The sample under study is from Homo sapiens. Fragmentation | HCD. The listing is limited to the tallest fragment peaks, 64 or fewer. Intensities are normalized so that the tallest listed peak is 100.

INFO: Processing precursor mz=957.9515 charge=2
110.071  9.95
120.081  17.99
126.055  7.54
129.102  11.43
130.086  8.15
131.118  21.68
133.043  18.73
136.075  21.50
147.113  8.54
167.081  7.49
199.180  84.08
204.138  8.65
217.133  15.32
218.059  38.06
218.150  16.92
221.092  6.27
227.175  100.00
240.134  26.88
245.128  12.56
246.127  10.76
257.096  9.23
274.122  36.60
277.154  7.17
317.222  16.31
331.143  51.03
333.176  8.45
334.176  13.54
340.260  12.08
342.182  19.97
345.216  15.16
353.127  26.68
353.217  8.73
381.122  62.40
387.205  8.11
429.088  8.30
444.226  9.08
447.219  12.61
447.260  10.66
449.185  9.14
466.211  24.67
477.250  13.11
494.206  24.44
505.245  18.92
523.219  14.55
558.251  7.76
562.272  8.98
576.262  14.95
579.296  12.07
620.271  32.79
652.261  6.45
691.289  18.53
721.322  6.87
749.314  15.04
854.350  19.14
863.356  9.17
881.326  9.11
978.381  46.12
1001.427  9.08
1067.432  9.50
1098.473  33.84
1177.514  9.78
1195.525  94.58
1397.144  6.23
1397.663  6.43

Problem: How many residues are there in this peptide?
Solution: 16 residues in total.

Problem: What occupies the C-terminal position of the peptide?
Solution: Lysine (K)

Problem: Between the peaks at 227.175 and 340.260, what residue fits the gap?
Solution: They sit 113.085 apart, and that matches leucine or isoleucine (L/I) (residue mass 113.084).

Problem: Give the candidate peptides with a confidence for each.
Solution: ILLC[Carbamidomethyl]GYPPFYDENDAK
Probability correct: 99%

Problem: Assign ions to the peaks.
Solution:
120.08 imm. F
129.10 y1-H2O
130.09 y1-NH3
133.04 imm. C(cam)
136.08 imm. Y
147.11 y1
199.18 a2
218.15 y2
227.18 b2
331.14 internal LC[Carbamidomethyl]G
333.18 y3
340.26 b3
342.18 internal PPF
381.12 internal C[Carbamidomethyl]GY
387.21 internal LLC[Carbamidomethyl]
444.23 internal LLC[Carbamidomethyl]G
447.22 y4
494.21 internal LC[Carbamidomethyl]GY
505.25 internal YPPF
523.22 internal PFYD
558.25 y5-H2O
576.26 y5
620.27 internal PPFYD
652.26 internal PFYDE
691.29 y6
749.31 internal PPFYDE
854.35 y7
1001.43 y8
1098.47 y9
1177.51 y10-H2O
1195.53 y10

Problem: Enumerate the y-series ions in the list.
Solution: y1, y2, y3, y4, y5, y6, y7, y8, y9 and y10.

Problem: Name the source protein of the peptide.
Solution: Calcium/calmodulin-dependent protein kinase type 1 (CAMK1, Q14012), residues 210 to 225.

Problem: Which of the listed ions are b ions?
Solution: b2 and b3.

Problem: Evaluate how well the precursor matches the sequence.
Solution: The theoretical m/z is 957.9508, which gives an error of +0.8 ppm.